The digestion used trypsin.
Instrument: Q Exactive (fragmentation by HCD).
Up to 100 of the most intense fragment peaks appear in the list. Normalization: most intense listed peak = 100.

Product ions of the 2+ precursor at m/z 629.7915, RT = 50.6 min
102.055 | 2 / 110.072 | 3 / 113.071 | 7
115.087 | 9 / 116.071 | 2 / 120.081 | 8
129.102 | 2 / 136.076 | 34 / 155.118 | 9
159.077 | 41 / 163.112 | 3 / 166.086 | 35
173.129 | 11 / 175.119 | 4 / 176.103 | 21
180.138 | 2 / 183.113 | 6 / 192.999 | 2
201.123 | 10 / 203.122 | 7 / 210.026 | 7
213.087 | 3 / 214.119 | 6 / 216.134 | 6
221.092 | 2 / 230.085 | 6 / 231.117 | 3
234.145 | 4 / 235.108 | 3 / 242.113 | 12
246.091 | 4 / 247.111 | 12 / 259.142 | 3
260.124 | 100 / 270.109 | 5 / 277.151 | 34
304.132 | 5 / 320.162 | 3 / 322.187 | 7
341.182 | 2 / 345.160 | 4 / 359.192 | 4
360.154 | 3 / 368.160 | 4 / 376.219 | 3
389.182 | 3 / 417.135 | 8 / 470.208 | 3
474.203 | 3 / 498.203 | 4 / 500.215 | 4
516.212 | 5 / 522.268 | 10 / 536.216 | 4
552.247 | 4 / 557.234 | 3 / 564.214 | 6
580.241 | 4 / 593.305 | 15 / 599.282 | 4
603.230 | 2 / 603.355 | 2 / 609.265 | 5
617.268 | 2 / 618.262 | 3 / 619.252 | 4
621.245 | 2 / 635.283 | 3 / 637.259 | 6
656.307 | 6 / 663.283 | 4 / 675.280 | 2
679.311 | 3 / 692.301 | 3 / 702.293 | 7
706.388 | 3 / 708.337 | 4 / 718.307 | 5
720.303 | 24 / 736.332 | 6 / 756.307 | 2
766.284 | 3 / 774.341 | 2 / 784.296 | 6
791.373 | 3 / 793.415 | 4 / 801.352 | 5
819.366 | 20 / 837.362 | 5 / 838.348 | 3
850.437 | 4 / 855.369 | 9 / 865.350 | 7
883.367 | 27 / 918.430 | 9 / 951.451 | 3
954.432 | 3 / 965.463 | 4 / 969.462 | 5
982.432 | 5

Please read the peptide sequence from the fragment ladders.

The precursor is at m/z 629.7915, its charge is 2+, and its neutral mass is 1257.568 Da.

y series read C-terminus first; origin at water plus a proton (19.018):
y1 176.103: +157.085 = R(+0.98)
y2 277.151: +101.048 = T
y3 376.219: +99.068 = V
From the last y ion to the whole peptide (MH+): 882.36 = an unresolved gap

b fragments, read from the N-terminus, starting with one proton (1.007):
b2 247.111: +246.104 = possibly M(+15.99) + V (order not shown)
b3 304.132: +57.021 = G
b5 516.212: +212.080 = possibly D + P (order not shown)
b6 663.283: +147.071 = F
b7 720.303: +57.020 = G
b8 883.367: +163.064 = Y
b9 982.432: +99.065 = V
How far from the last b ion to MH+ minus water? 258.13 = an unresolved gap

These steps get as far as <246.104>G<212.080>FGYVTR[+0.9840], leaving the gaps open.

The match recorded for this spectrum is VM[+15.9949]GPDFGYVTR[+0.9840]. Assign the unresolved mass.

VM[+15.9949] accounts for the 246.104 gap (calc. 246.104).
PD accounts for the 212.080 gap (calc. 212.080).
Total: 1257.570 Da calculated, 1257.568 Da from the precursor.

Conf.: 90%
Matched peaks: 120.081 imm F; 136.076 imm Y; 159.077 y1-NH3+; 173.129 int VT-CO; 176.103 y1+; 183.113 b2-CH4SO+; 201.123 int VT; 213.087 int PD; 221.092 int GY; 247.111 b2+; 259.142 y2-H2O+; 260.124 y2-NH3+; 270.109 int GPD; 277.151 y2+; 304.132 b3+; 320.162 int GYV; 359.192 y3-NH3+; 360.154 int PDF; 368.160 int FGY; 376.219 y3+; 498.203 b5-H2O+; 516.212 b5+; 580.241 int PDFGY; 599.282 b6-CH4SO+; 635.283 a6+; 656.307 b7-CH4SO+; 663.283 b6+; 679.311 int PDFGYV; 702.293 b7-H2O+; 720.303 b7+; 819.366 b8-CH4SO+; 855.369 a8+; 865.350 b8-H2O+; 883.367 b8+; 918.430 b9-CH4SO+; 982.432 b9+